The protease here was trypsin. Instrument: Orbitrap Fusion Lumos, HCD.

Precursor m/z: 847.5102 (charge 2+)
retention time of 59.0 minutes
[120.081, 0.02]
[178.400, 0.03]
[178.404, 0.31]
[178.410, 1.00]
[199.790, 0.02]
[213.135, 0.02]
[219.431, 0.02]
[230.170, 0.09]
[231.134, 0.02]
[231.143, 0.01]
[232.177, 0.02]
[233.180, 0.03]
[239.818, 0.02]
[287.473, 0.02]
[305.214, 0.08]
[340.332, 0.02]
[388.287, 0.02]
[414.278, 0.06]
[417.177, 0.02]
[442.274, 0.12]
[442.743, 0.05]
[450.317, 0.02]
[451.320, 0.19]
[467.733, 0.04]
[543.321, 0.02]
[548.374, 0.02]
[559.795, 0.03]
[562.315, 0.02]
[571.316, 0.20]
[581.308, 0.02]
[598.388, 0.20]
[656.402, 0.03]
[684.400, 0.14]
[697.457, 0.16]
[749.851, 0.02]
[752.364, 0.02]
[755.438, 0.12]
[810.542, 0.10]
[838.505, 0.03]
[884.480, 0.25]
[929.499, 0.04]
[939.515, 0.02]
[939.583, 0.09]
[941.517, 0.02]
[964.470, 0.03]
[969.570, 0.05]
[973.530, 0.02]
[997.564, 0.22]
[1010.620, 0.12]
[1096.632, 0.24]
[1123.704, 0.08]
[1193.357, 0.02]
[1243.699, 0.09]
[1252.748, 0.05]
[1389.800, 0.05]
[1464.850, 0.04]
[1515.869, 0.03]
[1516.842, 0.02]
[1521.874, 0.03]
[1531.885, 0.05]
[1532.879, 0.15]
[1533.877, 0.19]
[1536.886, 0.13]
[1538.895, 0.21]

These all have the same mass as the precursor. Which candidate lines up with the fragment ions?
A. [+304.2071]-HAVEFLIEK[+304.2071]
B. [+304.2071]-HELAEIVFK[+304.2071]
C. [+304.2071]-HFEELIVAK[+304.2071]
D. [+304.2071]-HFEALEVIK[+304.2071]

Candidate B: [+304.2071]-HELAEIVFK[+304.2071].

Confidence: confident
Peak annotations:
* 120.081 = F immonium
* 305.214 = whole tag
* 414.278 = a1
* 442.274 = b1
* 442.743 = b5++
* 451.320 = y1
* 543.321 = a2
* 571.316 = b2
* 598.388 = y2
* 656.402 = a3
* 684.400 = b3
* 697.457 = y3
* 755.438 = b4
* 810.542 = y4
* 838.505 = p-H2O++
* 884.480 = b5
* 939.583 = y5
* 969.570 = a6
* 997.564 = b6
* 1010.620 = y6
* 1096.632 = b7
* 1123.704 = y7
* 1243.699 = b8
* 1252.748 = y8